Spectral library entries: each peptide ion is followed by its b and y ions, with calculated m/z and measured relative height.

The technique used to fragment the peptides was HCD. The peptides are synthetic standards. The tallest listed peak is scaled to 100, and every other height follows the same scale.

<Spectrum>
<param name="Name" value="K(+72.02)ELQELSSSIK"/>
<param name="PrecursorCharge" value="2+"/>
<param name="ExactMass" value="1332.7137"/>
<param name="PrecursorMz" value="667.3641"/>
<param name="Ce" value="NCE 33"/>
<mz_array>147.113 260.197 330.166 347.229 350.679 434.261 443.250 450.737 521.293 537.769 571.309 634.377 700.351 763.420 891.478 900.467 1004.562 1074.531 1133.605 1187.615</mz_array>
<intensity_array>36 33 18 3 1 4 8 2 6 1 1 7 6 8 10 1 24 100 6 14</intensity_array>
<label>"y(1)" "y(2)" "b(2)" "y(3)" "b(5)^2+" "y(4)" "b(3)" "b(7)^2+" "y(5)" "b(9)^2+" "b(4)" "y(6)" "b(5)" "y(7)" "y(8)" "b(7)" "y(9)" "b(9)" "y(10)" "b(10)"</label>
</Spectrum>

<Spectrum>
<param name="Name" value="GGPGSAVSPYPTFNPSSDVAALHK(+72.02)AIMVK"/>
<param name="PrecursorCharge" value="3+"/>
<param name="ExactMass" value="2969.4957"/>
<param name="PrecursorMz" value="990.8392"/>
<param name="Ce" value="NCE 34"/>
<mz_array>147.113 212.103 246.181 269.124 356.156 377.222 427.194 449.763 490.306 526.262 561.343 613.294 727.905 761.459 819.948 873.410 876.969 898.518 950.503 1011.602 1049.554 1071.510 1082.639 1131.085 1153.676 1179.612 1218.579 1223.128 1252.745 1332.622 1367.771 1454.804 1541.836 1638.888 1752.931 1900.000</mz_array>
<intensity_array>31 23 17 40 26 35 47 6 16 31 24 30 7 27 26 16 22 51 9 19 90 7 33 19 36 31 11 32 20 10 16 14 17 100 31 7</intensity_array>
<label>"y(1)" "b(3)" "y(2)" "b(4)" "b(5)" "y(3)" "b(6)" "y(7)^2+" "y(4)" "b(7)" "y(5)" "b(8)" "y(13)^2+" "y(6)" "y(15)^2+" "b(10)" "y(16)^2+" "y(7)" "y(17)^2+" "y(8)" "y(19)^2+" "b(12)" "y(9)" "y(20)^2+" "y(10)" "y(21)^2+" "b(13)" "y(22)^2+" "y(11)" "b(14)" "y(12)" "y(13)" "y(14)" "y(15)" "y(16)" "y(17)"</label>
</Spectrum>

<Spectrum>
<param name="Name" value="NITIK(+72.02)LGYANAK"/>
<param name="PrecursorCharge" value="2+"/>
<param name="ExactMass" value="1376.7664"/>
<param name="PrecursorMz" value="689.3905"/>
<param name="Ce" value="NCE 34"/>
<mz_array>147.113 218.150 228.134 329.182 332.193 403.230 468.761 525.303 566.293 623.315 642.382 736.399 936.515 1049.599 1150.647</mz_array>
<intensity_array>25 13 69 32 28 30 13 7 15 98 6 81 100 32 83</intensity_array>
<label>"y(1)" "y(2)" "b(2)" "b(3)" "y(3)" "y(4)" "y(8)^2+" "y(9)^2+" "y(5)" "y(6)" "b(5)" "y(7)" "y(8)" "y(9)" "y(10)"</label>
</Spectrum>

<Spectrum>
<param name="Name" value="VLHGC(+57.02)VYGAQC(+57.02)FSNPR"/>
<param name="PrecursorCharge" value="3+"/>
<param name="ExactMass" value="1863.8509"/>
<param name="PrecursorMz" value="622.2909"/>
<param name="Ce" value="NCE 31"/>
<mz_array>175.119 213.160 272.172 310.661 333.673 350.219 386.215 390.677 473.247 490.224 543.263 567.271 620.315 666.339 758.327 780.346 829.403 883.398 886.424 908.404 957.461 979.441 1036.463 1085.520</mz_array>
<intensity_array>90 19 68 6 9 4 33 13 100 3 12 29 84 45 3 97 21 1 69 14 8 3 14 19</intensity_array>
<label>"y(1)" "b(2)" "y(2)" "y(5)^2+" "b(6)^2+" "b(3)" "y(3)" "y(6)^2+" "y(4)" "y(8)^2+" "b(10)^2+" "b(5)" "y(5)" "b(6)" "y(13)^2+" "y(6)" "b(7)" "y(15)^2+" "b(8)" "y(7)" "b(9)" "y(8)" "y(9)" "b(10)"</label>
</Spectrum>